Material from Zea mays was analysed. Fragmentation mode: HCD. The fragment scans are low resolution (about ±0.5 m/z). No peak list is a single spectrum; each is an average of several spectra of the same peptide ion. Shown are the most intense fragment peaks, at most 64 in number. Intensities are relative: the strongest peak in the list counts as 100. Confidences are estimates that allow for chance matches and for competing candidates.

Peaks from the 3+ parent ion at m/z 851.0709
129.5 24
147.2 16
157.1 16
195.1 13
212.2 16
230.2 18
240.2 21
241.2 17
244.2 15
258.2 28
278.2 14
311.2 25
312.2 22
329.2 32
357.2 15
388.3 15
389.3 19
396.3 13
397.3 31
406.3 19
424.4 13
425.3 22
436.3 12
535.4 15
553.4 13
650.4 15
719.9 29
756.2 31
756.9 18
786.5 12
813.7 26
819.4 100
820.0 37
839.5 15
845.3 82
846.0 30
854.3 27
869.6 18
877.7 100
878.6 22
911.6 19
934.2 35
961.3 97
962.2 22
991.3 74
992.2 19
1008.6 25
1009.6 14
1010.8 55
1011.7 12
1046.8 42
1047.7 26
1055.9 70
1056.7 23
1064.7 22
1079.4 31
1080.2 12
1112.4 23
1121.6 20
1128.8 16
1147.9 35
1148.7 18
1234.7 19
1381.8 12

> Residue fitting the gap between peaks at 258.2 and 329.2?
The residue mass of alanine (A) is 71.0, which matches the gap of 71.0.

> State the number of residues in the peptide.
22 amino acid residues.

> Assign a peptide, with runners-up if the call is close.
* QEAIENLGADEFLISRDEDQMK (99%)

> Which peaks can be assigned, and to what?
y1 147.2
y2 278.2
y3 406.3
y5 650.4
y8 1008.6
y9 1121.6
y10 1234.7
y11 1381.8
y12^2 756.2
y13^2 813.7
y15^2 877.7
y16^2 934.2
y17^2 991.3
y18^2 1055.9
y19^2 1112.4
y20^2 1147.9
b2 258.2
b3 329.2
y3-H2O 388.3
y3-NH3 389.3
b2-H2O 240.2
b3-H2O 311.2
b4-H2O 424.4
b4-NH3 425.3
b5-H2O 553.4
b19-H2O^2 1064.7
b20-H2O^2 1128.8
a2 230.2
prec-H2O^3 845.3
y8 13C 1009.6

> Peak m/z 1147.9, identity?
That's y20^2 at m/z 1147.9, in other words the last 20 residues (AIENLGADEFLISRDEDQMK), charge 2+.

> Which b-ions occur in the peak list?
b2 and b3.

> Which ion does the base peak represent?
The peak at m/z 877.7 comes from y15^2, that is, the last 15 residues (GADEFLISRDEDQMK), charge 2+.

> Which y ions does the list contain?
y1, y2, y3, y5, y8, y9, y10, y11, y12, y13, y15, y16, y17, y18, y19 and y20.